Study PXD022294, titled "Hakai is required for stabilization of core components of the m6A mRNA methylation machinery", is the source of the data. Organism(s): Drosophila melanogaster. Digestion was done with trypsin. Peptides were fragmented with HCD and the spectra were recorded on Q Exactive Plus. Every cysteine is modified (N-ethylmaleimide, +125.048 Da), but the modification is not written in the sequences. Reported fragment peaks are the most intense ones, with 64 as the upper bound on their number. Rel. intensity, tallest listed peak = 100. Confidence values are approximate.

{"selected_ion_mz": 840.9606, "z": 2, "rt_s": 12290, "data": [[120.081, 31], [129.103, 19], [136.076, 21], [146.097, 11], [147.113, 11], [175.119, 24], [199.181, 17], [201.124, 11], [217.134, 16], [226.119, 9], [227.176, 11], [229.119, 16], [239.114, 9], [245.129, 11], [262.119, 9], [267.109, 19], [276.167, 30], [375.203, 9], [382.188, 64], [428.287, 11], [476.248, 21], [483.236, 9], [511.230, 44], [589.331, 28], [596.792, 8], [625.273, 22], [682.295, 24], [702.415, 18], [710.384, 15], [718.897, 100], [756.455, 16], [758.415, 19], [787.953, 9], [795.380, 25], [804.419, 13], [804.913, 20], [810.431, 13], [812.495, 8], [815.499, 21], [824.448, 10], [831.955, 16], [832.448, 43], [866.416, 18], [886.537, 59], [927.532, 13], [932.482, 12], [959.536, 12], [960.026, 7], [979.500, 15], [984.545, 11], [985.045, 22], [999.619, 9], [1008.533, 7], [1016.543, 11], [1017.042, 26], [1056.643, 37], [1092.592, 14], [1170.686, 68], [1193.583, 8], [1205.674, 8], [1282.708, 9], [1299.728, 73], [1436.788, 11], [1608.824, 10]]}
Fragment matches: 718.897 [y13 2+], 1299.728 [y12], 1170.686 [y11], 382.188 [b3], 886.537 [y8], 511.230 [b4], 832.448 [p-NH3 2+], 1056.643 [y10], 120.081 [immonium F], 276.167 [y2], 589.331 [y5], 795.380 [b7], 682.295 [b6], 175.119 [y1], 625.273 [b5], 476.248 [y4], 815.499 [y7], 267.109 [HE internal], 866.416 [b8], 702.415 [y6], 199.181 [LI-CO internal], 831.955 [p-H2O 2+], 217.134 [a2], 979.500 [b9], 710.384 [y13-NH3 2+], 1092.592 [b10], 1436.788 [y13], 227.176 [LI internal], 245.129 [b2], 146.097 [a1], 483.236 [a4], 999.619 [y9], 1282.708 [y12-NH3], 239.114 [HE-CO internal], 1205.674 [b11]
Possible identities: {"[Delta:H(2)C(2)]-FAHENGIALIIAETR": "85%"}
Precursor mass error: +4.2 ppm | Explained intensity: 72% | Backbone bonds with an ion: 12 of 14 | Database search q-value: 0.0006 | Protein: E1 ubiquitin-activating enzyme (Uba1, Q8T0L3) | Protein positions: 323-337 | Protein's organism: Drosophila melanogaster | Stretches of unproven order: F1-A2, A12-E13